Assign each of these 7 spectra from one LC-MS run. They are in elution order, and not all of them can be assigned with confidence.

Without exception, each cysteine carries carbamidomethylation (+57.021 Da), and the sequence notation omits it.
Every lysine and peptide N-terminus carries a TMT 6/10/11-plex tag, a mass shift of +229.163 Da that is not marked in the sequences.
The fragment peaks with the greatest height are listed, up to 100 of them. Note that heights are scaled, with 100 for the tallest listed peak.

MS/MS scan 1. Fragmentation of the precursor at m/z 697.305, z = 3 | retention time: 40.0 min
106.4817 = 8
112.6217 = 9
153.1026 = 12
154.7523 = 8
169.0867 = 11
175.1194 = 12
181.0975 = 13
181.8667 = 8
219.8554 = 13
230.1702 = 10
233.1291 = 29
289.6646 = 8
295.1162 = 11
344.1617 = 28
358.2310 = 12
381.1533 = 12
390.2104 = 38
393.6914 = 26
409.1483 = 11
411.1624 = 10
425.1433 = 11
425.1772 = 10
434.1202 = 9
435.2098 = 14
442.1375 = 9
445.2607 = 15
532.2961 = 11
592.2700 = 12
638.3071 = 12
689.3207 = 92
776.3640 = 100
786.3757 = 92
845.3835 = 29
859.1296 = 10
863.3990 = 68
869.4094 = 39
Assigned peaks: y1 +R 175.1194 | y3 +SQ 390.2104 | y5 +SD 592.2700 | y6 +P 689.3207 | y7 +P 786.3757 | y7²⁺ 393.6914 | b1 +Q 358.2310 | b2 +S 445.2607 | b3 +S 532.2961 | b5 +ED 776.3640 | b6 +S 863.3990 | y8-H3PO4 869.4094 | y8-H3PO4²⁺ 435.2098 | b6-H2O 845.3835 | internal-PYT(+79.97) 442.1375 | tag ion 230.1702
ID: QSSEDSPYT(+79.97)PPSDSQR
Certainty: high
Close rivals: QSSEDSPY(+79.97)TPPSDSQR - very low
The fragments leave the site open.
Share of listed intensity explained: 71%

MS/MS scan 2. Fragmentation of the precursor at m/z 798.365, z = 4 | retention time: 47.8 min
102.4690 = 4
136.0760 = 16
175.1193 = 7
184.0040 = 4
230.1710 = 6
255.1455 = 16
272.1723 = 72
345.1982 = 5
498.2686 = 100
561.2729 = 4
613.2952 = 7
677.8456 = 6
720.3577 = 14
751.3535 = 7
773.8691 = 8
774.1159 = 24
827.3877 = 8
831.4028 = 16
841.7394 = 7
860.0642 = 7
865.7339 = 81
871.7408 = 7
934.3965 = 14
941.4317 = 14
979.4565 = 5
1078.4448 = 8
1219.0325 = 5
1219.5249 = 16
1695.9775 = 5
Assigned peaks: y1 +R 175.1193 | y2 +P 272.1723 | y4 +PE 498.2686 | y5 +D 613.2952 | b1 +D 345.1982 | b3 +SE 561.2729 | b7 934.3965 | b9 +SG 1078.4448 | y2-NH3 255.1455 | parent-H3PO4⁴⁺ 773.8691 | imm(Y) 136.0760 | tag ion 230.1710 | parent-H3PO4⁴⁺ isotope 774.1159
ID: DSENSGDSGYPSEKRS(+79.97)DLDDPEPR
Certainty: very low
Close rivals: DSENSGDSGYPS(+79.97)EKRSDLDDPEPR - very low; DSENSGDSGY(+79.97)PSEKRSDLDDPEPR - very low
The fragments leave the site open.

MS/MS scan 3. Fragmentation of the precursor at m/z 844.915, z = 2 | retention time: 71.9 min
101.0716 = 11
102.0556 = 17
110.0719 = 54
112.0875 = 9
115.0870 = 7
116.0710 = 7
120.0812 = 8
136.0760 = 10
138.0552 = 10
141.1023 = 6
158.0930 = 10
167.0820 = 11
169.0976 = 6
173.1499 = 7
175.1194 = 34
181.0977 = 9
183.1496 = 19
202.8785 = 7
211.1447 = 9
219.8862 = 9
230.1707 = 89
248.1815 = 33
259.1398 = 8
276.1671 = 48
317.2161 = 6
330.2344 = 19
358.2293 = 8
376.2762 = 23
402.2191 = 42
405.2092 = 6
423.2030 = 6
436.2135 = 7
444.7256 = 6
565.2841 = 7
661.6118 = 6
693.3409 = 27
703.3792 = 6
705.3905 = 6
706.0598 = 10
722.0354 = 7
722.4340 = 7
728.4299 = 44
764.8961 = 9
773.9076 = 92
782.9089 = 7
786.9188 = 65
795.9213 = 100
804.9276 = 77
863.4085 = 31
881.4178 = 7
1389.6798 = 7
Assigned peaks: y1 +R 175.1194 | y2 +T 276.1671 | y3 +E 405.2092 | y6 +PLL 728.4299 | b2 +GD 402.2191 | b3 +Y 565.2841 | b4 +Q 693.3409 | y1-NH3 158.0930 | y2-NH3 259.1398 | b6-H3PO4 863.4085 | parent-H3PO4²⁺ 795.9213 | imm(Q) 101.0716 | imm(E) 102.0556 | imm(R-NH3) 112.0875 | imm(Y) 136.0760 | tag ion 230.1707
ID: GDYQTS(+79.97)PLLETR
Certainty: moderate
Close rivals: GDYQT(+79.97)SPLLETR - very low
The fragments leave the site open.

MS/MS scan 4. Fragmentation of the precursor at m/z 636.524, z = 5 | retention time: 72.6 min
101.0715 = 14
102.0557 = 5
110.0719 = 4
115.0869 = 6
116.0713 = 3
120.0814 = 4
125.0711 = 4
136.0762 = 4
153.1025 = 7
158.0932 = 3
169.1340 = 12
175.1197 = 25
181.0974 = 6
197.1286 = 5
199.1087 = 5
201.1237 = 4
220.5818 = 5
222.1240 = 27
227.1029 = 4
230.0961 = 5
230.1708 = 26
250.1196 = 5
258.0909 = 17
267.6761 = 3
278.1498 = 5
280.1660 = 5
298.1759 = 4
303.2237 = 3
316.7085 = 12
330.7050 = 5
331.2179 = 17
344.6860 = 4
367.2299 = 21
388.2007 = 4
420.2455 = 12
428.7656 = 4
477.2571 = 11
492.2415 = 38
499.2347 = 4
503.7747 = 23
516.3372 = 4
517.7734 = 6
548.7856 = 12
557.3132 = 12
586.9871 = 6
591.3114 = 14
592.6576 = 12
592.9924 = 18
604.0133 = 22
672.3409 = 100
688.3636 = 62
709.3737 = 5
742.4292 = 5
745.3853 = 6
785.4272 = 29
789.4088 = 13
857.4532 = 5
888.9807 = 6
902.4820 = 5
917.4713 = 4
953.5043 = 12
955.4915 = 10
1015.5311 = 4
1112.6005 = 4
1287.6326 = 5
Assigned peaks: y1 +R 175.1197 | y4 +TSE 492.2415 | y5 +V 591.3114 | y6 +P 688.3636 | y6²⁺ 344.6860 | y7 +T 789.4088 | y8 +Q 917.4713 | y11 +PCL 1287.6326 | y17³⁺ 709.3737 | b1 +T 331.2179 | b3 +PE 557.3132 | b4 +D 672.3409 | b5 +I 785.4272 | y1-NH3 158.0932 | b7-H3PO4 955.4915 | a1 303.2237 | internal-PV-CO 169.1340 | internal-TP-H2O 181.0974 | internal-PV 197.1286 | internal-TP 199.1087 | internal-IS 201.1237 | internal-PE 227.1029 | internal-PC-CO 230.0961 | internal-PC 258.0909 | internal-TPV-H2O 280.1660 | internal-TPV 298.1759 | internal-PCLQ 499.2347 | internal-GTK 516.3372 | internal-PEGTK 742.4292 | imm(Q) 101.0715 | imm(E) 102.0557 | tag ion 230.1708
ID: TPEDIST(+79.97)PPEGTKPCLQTPVTSER
Certainty: moderate
Close rivals: TPEDIS(+79.97)TPPEGTKPCLQTPVTSER - very low; TPEDISTPPEGT(+79.97)KPCLQTPVTSER - very low
The fragments leave the site open.

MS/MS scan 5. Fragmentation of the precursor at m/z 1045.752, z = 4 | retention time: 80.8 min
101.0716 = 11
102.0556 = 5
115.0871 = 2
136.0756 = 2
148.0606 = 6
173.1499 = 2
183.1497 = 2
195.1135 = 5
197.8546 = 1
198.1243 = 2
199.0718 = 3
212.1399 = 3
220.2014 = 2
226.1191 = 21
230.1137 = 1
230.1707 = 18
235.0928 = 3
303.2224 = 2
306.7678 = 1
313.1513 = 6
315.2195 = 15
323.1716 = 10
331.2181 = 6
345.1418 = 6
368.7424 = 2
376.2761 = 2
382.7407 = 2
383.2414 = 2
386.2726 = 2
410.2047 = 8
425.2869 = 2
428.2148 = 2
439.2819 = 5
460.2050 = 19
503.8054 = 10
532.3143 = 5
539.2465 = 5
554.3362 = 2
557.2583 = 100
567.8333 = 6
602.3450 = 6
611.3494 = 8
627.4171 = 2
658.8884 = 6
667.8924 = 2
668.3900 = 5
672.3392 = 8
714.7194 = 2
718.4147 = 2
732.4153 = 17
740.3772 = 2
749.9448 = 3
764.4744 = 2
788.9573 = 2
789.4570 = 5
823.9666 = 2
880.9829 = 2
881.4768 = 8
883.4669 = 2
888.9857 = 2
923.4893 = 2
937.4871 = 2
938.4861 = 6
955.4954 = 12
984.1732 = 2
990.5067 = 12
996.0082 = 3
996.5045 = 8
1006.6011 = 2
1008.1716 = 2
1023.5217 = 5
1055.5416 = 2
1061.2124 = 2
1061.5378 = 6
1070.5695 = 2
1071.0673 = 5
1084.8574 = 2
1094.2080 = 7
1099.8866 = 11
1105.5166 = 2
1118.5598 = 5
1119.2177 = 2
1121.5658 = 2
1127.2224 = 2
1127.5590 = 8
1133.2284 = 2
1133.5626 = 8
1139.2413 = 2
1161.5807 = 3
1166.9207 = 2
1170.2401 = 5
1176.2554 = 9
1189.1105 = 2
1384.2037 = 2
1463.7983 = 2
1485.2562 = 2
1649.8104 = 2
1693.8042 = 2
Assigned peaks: y1 +E 148.0606 | y2 +S 235.0928 | y4 +PQ 460.2050 | y5 +P 557.2583 | b1 +R 386.2726 | b3 +QL 627.4171 | b4 +H 764.4744 | b4²⁺ 382.7407 | b5²⁺ +I 439.2819 | b6 +E 1006.6011 | b6²⁺ 503.8054 | b7²⁺ +G 532.3143 | b8²⁺ +A 567.8333 | b9²⁺ +S 611.3494 | b10²⁺ +L 667.8924 | b11²⁺ +E 732.4153 | b12²⁺ +L 788.9573 | y3-H2O 345.1418 | y5-H2O 539.2465 | b9-H2O²⁺ 602.3450 | b10-H2O²⁺ 658.8884 | b14-H3PO4²⁺ 880.9829 | b15-H3PO4²⁺ 938.4861 | b16-H3PO4²⁺ 996.0082 | internal-PP 195.1135 | internal-QP-CO 198.1243 | internal-QP 226.1191 | internal-TQ 230.1137 | internal-PQS 313.1513 | internal-QPP 323.1716 | internal-PPQS 410.2047 | imm(Q) 101.0716 | imm(E) 102.0556 | tag ion 230.1707
ID: RQLHIEGASLELS(+79.97)DDDTESKTSDVNDTQPPQSE
Certainty: high
Share of listed intensity explained: 57%

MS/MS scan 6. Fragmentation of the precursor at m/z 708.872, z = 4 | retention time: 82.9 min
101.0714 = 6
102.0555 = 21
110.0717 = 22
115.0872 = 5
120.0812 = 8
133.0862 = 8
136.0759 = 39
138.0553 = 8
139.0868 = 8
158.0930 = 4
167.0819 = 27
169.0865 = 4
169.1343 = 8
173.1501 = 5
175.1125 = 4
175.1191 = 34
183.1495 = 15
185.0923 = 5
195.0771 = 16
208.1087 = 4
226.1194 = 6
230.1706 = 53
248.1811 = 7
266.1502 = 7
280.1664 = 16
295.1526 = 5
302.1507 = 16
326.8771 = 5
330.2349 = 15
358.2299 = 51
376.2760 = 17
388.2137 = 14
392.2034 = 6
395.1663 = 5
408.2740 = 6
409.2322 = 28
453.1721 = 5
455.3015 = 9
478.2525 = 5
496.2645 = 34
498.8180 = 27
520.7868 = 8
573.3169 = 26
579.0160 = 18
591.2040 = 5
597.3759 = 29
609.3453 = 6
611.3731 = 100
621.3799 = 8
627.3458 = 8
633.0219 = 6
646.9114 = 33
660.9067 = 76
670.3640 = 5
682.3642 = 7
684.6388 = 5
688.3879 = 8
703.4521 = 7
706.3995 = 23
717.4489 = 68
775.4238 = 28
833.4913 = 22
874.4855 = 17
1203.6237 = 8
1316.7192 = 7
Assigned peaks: y1 +R 175.1191 | y3 +PH 409.2322 | y4 +S 496.2645 | y5 +L 609.3453 | y6 +P 706.3995 | b1 +Q 358.2299 | b4²⁺ +PPK 455.3015 | b5²⁺ +S 498.8180 | b7²⁺ +PQ 611.3731 | b8²⁺ +V 660.9067 | b9²⁺ +L 717.4489 | y1-NH3 158.0930 | y2-NH3 295.1526 | y3-NH3 392.2034 | y4-H2O 478.2525 | y6-H2O 688.3879 | y7-H3PO4 775.4238 | y7-H3PO4²⁺ 388.2137 | y8-H3PO4 874.4855 | b11-H3PO4²⁺ 833.4913 | b17-H2O²⁺ 1203.6237 | a1 330.2349 | internal-SP-H2O 167.0819 | internal-SP 185.0923 | internal-PQ 226.1194 | imm(Q) 101.0714 | imm(H) 110.0717 | imm(Y) 136.0759 | tag ion 230.1706
ID: QPPKSPQVLYS(+79.97)PVS(+79.97)PLSPHR
Certainty: high
Close rivals: QPPKSPQVLY(+79.97)SPVS(+79.97)PLSPHR - very low
The fragments leave the site open.
Share of listed intensity explained: 67%

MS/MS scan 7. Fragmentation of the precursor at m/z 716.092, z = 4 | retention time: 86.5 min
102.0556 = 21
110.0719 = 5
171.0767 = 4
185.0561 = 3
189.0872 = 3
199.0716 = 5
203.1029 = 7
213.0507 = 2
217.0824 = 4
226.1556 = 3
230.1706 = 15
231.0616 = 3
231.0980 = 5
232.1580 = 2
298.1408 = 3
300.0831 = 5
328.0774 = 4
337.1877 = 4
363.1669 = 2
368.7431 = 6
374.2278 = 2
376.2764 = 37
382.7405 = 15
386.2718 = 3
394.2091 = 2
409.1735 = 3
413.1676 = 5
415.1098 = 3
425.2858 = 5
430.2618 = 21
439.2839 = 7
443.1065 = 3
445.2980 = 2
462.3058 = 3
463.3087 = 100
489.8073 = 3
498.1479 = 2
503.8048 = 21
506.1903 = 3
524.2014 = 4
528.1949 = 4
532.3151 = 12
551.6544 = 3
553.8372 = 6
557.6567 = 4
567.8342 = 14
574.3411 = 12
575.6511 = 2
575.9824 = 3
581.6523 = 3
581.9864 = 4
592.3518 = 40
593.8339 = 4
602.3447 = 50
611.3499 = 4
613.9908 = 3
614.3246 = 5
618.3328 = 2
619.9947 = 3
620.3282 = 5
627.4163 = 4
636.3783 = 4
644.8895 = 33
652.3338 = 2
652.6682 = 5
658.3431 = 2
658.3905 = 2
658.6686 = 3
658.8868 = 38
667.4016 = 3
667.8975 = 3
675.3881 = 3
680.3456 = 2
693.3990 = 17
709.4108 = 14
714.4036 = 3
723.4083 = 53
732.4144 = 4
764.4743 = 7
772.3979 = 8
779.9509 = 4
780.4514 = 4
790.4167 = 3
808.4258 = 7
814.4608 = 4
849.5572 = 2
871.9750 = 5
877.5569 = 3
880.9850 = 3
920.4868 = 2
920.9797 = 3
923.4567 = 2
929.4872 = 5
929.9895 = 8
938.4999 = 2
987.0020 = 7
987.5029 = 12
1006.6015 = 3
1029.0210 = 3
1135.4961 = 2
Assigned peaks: y1 +K 376.2764 | y2 +S 463.3087 | y2²⁺ 232.1580 | y3 +E 592.3518 | y4 +T 693.3990 | y5 +D 808.4258 | y6 +D 923.4567 | b1 +R 386.2718 | b3 +QL 627.4163 | b4 +H 764.4743 | b4²⁺ 382.7405 | b5 +I 877.5569 | b5²⁺ 439.2839 | b6 +E 1006.6015 | b6²⁺ 503.8048 | b7²⁺ +G 532.3151 | b8²⁺ +A 567.8342 | b11²⁺ +S(+79.97)LE 772.3979 | b17²⁺ 1135.4961 | y2-H2O 445.2980 | y3-H2O 574.3411 | y4-H2O 675.3881 | y5-H2O 790.4167 | b4-NH3²⁺ 374.2278 | b9-H3PO4²⁺ 602.3447 | b10-H3PO4²⁺ 658.8868 | b11-H3PO4²⁺ 723.4083 | b12-H3PO4²⁺ 779.9509 | internal-DT-CO 189.0872 | internal-DT-H2O 199.0716 | internal-TE-CO 203.1029 | internal-DT 217.0824 | internal-DD 231.0616 | internal-TE 231.0980 | imm(E) 102.0556 | imm(H) 110.0719 | tag ion 230.1706 | b12-H3PO4²⁺ isotope 780.4514
ID: RQLHIEGAS(+79.97)LELS(+79.97)DDDTESK
Certainty: very high
Share of listed intensity explained: 66%

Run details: Source species: Mus musculus. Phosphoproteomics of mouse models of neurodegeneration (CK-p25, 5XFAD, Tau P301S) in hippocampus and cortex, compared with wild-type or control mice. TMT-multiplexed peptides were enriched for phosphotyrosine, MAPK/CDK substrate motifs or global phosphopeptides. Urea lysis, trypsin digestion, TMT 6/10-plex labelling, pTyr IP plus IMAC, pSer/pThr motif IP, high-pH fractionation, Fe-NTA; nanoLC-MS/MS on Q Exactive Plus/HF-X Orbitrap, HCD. Experimental condition: method: TMT labelled, phosphopeptide enrichment, LC-MS/MS. Cleavage enzyme: trypsin. Fragmentation was done with HCD.